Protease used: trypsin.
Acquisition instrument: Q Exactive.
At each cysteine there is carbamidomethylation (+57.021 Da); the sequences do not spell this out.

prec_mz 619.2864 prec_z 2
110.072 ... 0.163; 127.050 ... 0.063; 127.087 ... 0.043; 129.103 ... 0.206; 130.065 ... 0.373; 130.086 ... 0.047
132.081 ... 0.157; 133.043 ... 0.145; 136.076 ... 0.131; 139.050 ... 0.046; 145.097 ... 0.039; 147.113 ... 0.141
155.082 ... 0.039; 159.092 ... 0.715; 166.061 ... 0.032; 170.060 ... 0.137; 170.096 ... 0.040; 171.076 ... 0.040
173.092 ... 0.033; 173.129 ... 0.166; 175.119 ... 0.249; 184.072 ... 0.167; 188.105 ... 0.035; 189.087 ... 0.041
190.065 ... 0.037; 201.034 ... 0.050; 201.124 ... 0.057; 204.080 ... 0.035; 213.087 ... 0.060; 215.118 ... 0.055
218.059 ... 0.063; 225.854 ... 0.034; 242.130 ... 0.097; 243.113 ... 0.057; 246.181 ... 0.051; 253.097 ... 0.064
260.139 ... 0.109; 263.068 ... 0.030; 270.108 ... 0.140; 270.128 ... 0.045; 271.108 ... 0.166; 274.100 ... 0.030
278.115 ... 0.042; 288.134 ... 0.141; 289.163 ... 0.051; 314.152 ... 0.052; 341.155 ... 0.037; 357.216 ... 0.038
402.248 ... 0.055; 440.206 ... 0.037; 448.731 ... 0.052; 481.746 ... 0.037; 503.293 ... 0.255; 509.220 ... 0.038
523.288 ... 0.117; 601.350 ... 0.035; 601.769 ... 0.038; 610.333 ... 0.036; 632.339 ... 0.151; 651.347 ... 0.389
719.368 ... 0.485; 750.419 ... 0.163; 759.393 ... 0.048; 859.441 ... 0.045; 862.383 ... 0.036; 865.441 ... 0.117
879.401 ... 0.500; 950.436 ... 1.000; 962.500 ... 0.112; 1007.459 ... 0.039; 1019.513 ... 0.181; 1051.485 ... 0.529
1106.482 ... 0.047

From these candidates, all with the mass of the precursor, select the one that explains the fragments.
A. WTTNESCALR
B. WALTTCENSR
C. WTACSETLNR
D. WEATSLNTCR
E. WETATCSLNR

Which one? C, WTACSETLNR. The number of matched b and y ions is 4 for A, 3 for B, 11 for C, 2 for D and 4 for E.

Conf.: almost certain
Peaks accounted for: 950.436 -> y_8, 159.092 -> Imm-W, 1051.485 -> y_9, 879.401 -> y_7, 719.368 -> y_6, 503.293 -> y_4, 175.119 -> y_1, 632.339 -> y_5, 133.043 -> Imm-C(cam), 288.134 -> b_2, 260.139 -> a_2, 402.248 -> y_3, 289.163 -> y_2, 270.128 -> b_2-18, 145.097 -> internal TA-28, 155.082 -> internal TA-18, 440.206 -> y_7^2+, 862.383 -> y_7-17, 173.092 -> internal TA